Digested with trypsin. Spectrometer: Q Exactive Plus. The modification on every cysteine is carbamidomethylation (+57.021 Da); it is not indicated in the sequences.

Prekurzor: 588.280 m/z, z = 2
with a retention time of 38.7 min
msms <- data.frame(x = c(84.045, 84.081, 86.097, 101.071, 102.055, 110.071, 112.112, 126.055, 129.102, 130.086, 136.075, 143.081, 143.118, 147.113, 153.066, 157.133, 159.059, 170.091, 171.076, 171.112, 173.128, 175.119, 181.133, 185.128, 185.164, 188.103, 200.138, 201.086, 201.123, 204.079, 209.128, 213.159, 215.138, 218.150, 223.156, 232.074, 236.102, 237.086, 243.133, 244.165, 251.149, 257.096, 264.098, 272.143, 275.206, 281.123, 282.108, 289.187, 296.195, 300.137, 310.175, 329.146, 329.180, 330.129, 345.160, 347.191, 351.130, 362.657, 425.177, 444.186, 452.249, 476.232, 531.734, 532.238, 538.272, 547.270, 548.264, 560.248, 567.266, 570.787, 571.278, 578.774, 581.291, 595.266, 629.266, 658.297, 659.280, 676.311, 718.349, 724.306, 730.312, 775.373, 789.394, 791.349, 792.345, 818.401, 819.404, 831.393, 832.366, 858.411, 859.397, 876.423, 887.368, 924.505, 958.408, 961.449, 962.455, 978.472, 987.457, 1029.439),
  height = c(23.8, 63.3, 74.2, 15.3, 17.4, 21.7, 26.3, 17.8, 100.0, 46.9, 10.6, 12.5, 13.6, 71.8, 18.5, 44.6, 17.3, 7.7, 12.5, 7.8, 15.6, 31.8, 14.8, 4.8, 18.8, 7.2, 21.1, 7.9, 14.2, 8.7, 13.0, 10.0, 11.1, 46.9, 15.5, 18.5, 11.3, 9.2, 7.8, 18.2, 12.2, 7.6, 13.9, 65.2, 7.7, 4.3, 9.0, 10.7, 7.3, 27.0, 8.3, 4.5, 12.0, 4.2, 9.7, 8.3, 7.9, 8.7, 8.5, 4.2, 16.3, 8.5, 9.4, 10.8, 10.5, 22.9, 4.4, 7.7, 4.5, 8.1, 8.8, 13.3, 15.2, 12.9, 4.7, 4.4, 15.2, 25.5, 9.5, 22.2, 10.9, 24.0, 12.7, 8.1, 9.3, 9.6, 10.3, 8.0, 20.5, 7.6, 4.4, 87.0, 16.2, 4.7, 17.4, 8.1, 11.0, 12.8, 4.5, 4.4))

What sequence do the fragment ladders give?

A neutral mass of 1174.545 Da follows from the precursor at m/z 588.280 with charge 2+.

y series, read from the C-terminus, starting from water plus a proton (19.018):
y1 147.113: +128.095 = K
y2 218.150: +71.037 = A
y3 289.187: +71.037 = A
y4 452.249: +163.062 = Y
y5 581.291: +129.042 = E
y6 718.349: +137.058 = H
y7 775.373: +57.024 = G
y8 876.423: +101.050 = T
Step from the final y ion to the whole peptide (MH+): 299.13 = a stretch of undetermined residues

Beginning at a proton (1.007), read the b ions from the N-terminus:
b(n) 300.137: +299.130 = a stretch of undetermined residues
b(n) 595.266: +295.129 = a stretch of undetermined residues
b(n) 724.306: +129.040 = E
b(n) 887.368: +163.062 = Y
b(n) 958.408: +71.040 = A
b(n) 1029.439: +71.031 = A
The whole peptide (MH+ - H2O) lies 128.10 above the last b ion, matching K

Sequence with mass gaps: {299.130}TGHEYAAK.

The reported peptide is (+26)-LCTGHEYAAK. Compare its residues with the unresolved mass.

(+26)-LC(cam) weighs 299.130, for the gap of 299.130.
The whole peptide comes to 1174.544 Da, against 1174.545 measured.

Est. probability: 0.85
Annotated peaks:
imm E-H2O 84.045
imm K-NH3 84.081
imm L/I 86.097
imm E 102.055
imm H 110.071
a1 112.112
y1-H2O 129.102
y1-NH3 130.086
imm Y 136.075
y1 147.113
y2-H2O 200.138
y2-NH3 201.123
y2 218.150
a2 272.143
y3 289.187
b2 300.137
b6++ 362.657
internal-TGHE 425.177
b7++ 444.186
y4 452.249
a5 567.266
y5 581.291
b5 595.266
y6 718.349
b6 724.306
y7 775.373
y8-H2O 858.411
y8-NH3 859.397
y8 876.423
b7 887.368
b8 958.408
b9 1029.439